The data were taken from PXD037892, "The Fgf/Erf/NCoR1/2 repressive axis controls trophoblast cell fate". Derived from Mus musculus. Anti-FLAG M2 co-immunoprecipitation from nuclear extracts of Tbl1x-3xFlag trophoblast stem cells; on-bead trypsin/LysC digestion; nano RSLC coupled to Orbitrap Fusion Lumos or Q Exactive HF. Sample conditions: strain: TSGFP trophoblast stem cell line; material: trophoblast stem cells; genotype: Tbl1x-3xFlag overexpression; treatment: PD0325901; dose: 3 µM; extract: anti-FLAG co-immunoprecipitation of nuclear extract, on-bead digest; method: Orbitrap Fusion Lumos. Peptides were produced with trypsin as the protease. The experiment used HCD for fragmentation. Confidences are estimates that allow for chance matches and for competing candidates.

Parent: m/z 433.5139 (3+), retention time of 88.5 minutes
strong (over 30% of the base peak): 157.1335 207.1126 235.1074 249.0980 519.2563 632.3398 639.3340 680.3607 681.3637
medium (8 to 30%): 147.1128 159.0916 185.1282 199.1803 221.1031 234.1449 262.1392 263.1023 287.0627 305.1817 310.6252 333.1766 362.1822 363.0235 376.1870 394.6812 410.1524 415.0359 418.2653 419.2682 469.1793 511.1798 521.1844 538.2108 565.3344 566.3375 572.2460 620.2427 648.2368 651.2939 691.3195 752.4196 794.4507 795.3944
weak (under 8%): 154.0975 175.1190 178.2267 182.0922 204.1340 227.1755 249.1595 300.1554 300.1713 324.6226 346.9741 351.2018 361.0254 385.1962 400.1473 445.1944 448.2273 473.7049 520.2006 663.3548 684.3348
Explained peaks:
  147.11 y1 +K
  204.13 y2 +G
  410.15 y4 +GC(+45.99)
  538.21 y5 +Q
  651.29 y6 +I
  394.68 y7^2+ +H
  469.18 y8^2+ +C(+45.99)
  249.10 b2 +(-17.03)-QH
  362.18 b3 +I
  511.18 b4 +C(+45.99)
  648.24 b5 +H
  324.62 b5^2+
  445.19 b7^2+ +IQ
  473.70 b8^2+ +G
  521.18 y5-NH3
  221.10 a2
  620.24 a5
Leading candidate: (-17.03)-QHIC(+45.99)HIQGC(+45.99)GK [0.99]
Modified residues: cyclisation to pyroglutamate on the N-terminus, methylthio (MMTS) blocking on C4 and methylthio (MMTS) blocking on C9
Monoisotopic mass: 1297.5188 Da
Precursor mass error: +0.8 ppm
Intensity explained: 20%
Protein match: Transcription factor Sp1 (Sp1, O89090)
Location: 626-636
Species: Mus musculus
Residues the ladder does not order: Q1-H2
Probably co-isolated: ALDFIASK/2 at m/z 432.74, with b2 185.13, y2 234.14, b3 300.16, y3 305.18, y4 418.27, y5 565.33, y6 680.36